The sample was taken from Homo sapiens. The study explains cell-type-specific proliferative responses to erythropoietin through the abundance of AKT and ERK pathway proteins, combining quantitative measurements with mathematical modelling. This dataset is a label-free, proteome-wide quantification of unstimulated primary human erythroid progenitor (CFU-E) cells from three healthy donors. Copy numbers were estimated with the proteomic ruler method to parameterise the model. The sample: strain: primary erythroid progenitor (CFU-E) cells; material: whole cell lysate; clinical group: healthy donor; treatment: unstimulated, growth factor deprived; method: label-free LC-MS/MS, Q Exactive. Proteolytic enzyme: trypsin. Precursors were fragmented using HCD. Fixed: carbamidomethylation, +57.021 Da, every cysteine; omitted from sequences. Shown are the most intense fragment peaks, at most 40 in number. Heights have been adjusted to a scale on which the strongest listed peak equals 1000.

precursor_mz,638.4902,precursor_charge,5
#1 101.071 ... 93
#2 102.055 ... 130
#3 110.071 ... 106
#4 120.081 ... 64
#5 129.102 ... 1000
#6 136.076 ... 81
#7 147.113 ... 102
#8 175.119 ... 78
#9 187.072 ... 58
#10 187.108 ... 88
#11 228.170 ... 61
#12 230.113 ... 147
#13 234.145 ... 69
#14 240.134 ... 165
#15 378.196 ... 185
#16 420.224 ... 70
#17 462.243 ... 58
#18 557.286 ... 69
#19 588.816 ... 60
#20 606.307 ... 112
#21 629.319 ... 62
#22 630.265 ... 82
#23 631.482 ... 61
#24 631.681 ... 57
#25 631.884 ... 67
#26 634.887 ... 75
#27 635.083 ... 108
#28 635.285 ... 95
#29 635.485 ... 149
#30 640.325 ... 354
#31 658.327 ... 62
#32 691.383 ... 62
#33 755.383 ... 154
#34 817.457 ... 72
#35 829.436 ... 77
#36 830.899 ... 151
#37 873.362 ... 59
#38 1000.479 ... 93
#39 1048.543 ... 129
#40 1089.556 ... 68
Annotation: 147.113 is y1 +K; 234.145 is y2 +S; 420.224 is y3 +W; 557.286 is y4 +H; 658.327 is y5 +T; 755.383 is y6 +P; 378.196 is y6++; 462.243 is y12+++; 630.265 is b6; 873.362 is b8 +QD; 129.102 is y1-H2O; 640.325 is y5-H2O; 240.134 is b2-H2O; 634.887 is precursor-H2O^5; 635.083 is precursor-NH3^5; 101.071 is Imm-Q; 102.055 is Imm-E; 110.071 is Imm-H; 635.285 is precursor-NH3^5 isotope; 635.485 is precursor-NH3^5 2nd isotope
Sequence: KEADGEQDEEEKDDGEAKEISTPTHWSK, good
Mods: none
Elemental formula: C132H202N36O56
Theoretical neutral mass: 3187.4065 Da
Matched intensity: 66%
Cleavages seen: 9 of 27
Protein's organism: Homo sapiens
Neutral mass: 3187.415 Da